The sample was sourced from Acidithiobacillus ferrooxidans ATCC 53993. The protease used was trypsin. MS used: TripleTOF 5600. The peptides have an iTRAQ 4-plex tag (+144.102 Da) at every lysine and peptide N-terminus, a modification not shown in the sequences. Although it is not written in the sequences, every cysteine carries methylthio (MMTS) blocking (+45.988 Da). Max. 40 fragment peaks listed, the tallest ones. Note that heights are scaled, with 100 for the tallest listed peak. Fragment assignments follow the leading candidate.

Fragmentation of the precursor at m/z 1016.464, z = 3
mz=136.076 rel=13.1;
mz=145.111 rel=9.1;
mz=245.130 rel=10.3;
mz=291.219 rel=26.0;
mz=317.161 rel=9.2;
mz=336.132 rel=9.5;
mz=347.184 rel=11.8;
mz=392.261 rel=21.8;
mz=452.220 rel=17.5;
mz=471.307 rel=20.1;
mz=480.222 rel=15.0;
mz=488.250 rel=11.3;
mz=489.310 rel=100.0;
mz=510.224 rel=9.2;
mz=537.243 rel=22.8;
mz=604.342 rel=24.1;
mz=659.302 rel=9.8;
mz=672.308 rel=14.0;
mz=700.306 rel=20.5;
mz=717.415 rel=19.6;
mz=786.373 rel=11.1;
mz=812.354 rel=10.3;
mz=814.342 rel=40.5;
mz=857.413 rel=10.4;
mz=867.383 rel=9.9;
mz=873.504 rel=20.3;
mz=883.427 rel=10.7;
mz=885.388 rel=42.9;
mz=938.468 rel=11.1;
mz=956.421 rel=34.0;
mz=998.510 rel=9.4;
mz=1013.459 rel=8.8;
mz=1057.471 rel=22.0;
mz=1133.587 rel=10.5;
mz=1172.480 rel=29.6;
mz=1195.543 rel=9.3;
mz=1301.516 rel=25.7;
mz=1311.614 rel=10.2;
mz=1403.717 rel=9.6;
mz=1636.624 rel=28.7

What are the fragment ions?
291.219,y1
392.261,y2
489.310,y3
604.342,y4
717.415,y5
873.504,y7
1133.587,y9
317.161,b2
480.222,b3
537.243,b4
700.306,b5
814.342,b6
885.388,b7
956.421,b8
1057.471,b9
1172.480,b10
1301.516,b11
1636.624,b14
471.307,y3-H2O
867.383,b7-H2O
452.220,a3
672.308,a5
136.076,imm(Y)
145.111,intact tag

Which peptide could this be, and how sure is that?
DGYGYNAATDEYGDMFEMGVIDPTK - probable, 90%

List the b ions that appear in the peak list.
b2, b3, b4, b5, b6, b7, b8, b9, b10, b11 and b14.